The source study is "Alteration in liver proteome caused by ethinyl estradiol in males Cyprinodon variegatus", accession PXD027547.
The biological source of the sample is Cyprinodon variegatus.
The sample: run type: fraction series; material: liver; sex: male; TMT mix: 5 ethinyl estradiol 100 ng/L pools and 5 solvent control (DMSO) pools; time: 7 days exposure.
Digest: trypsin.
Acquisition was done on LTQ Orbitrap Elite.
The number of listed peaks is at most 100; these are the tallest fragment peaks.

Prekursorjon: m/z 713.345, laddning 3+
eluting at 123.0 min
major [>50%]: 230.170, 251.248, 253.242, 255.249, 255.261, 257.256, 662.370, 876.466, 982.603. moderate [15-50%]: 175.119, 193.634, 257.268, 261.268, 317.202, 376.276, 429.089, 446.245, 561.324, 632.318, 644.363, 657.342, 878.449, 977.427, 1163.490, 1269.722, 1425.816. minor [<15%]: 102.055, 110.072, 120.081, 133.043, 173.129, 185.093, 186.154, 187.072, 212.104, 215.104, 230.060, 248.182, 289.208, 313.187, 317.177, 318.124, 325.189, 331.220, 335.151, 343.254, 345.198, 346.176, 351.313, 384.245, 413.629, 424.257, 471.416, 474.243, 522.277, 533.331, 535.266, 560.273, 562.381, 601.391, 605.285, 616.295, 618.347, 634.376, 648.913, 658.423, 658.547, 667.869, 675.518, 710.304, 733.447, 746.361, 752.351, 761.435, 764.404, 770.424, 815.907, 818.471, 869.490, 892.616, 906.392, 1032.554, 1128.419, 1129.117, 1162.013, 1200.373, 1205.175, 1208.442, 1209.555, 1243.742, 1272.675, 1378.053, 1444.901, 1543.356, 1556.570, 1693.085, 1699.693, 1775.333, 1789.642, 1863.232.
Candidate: [+229.1629]-SPFTVDVGEAC[+57.0215]NPSLC[+57.0215]R - 99%
Calculated monoisotopic mass: 2137.0135 Da | Matched intensity: 32% | Backbone bonds with an ion: 14 of 16 | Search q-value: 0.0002 | From protein: Calponin-homology (CH) domain-containing protein (A0A3Q2E459) | Protein's organism: Cyprinodon variegatus
Peaks accounted for: {"102.055": "imm(E)", "120.081": "imm(F)", "133.043": "imm(C(cam))", "175.119": "y(1)", "230.170": "tag ion", "289.208": "a(1)", "317.202": "b(1)", "318.124": "y(2)-NH3", "335.151": "y(2)", "346.176": "int PFT", "533.331": "a(3)", "535.266": "y(4)", "560.273": "int PFTVD", "561.324": "b(3)", "632.318": "y(5)", "634.376": "a(4)", "644.363": "b(4)-H2O", "662.370": "b(4)", "733.447": "a(5)", "746.361": "y(6)", "761.435": "b(5)", "876.466": "b(6)", "906.392": "y(7)", "977.427": "y(8)", "1032.554": "b(8)", "1163.490": "y(10)"}